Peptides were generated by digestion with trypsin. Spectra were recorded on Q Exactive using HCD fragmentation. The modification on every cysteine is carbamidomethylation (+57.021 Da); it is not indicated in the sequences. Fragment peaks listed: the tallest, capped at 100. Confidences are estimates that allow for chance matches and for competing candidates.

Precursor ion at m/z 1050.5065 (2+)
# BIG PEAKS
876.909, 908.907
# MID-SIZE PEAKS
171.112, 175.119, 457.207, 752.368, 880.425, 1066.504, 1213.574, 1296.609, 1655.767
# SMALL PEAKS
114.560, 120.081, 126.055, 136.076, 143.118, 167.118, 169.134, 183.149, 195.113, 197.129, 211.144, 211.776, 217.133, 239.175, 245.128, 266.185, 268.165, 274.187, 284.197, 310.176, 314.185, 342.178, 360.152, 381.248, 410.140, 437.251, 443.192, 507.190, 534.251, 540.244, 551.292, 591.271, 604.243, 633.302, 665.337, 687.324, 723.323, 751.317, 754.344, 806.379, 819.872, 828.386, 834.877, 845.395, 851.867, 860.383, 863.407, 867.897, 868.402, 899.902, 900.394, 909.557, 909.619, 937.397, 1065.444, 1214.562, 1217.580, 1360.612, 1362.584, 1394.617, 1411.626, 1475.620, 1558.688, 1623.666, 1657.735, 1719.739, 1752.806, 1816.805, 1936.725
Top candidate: VALPPFDM(ox)FWQSNNYVR
Confidence: firm, 99%
PTMs: oxidation on M8
Elemental formula: C98H138N24O26S
Calculated mass: 2098.9935 Da
Precursor mass error: +2.4 ppm
Share of listed intensity explained: 82%
Bonds covered: 13 of 16
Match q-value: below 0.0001
Ions assigned: 120.081 -> F immonium; 136.076 -> Y immonium; 143.118 -> a2; 167.118 -> int(PP-CO); 171.112 -> b2; 175.119 -> y1; 183.149 -> int(LP-CO); 195.113 -> int(PP); 211.144 -> int(LP); 217.133 -> int(PF-CO); 245.128 -> int(PF); 266.185 -> b3-H2O; 274.187 -> y2; 284.197 -> b3; 342.178 -> int(PPF); 360.152 -> int(PFD); 381.248 -> b4; 410.140 -> int(FDM(ox)); 437.251 -> y3; 457.207 -> int(PPFD); 507.190 -> int(PFDM(ox)); 551.292 -> y4; 604.243 -> int(PPFDM(ox)); 665.337 -> y5; 752.368 -> y6; 828.386 -> y13-CH4SO^2; 851.867 -> y13-NH3^2; 860.383 -> y13^2; 863.407 -> y7-NH3; 876.909 -> y14-CH4SO^2; 880.425 -> y7; 899.902 -> y14-H2O^2; 900.394 -> y14-NH3^2; 908.907 -> y14^2; 1066.504 -> y8; 1213.574 -> y9; 1296.609 -> y10-CH4SO; 1360.612 -> y10; 1655.767 -> y13-CH4SO; 1752.806 -> y14-CH4SO; 1816.805 -> y14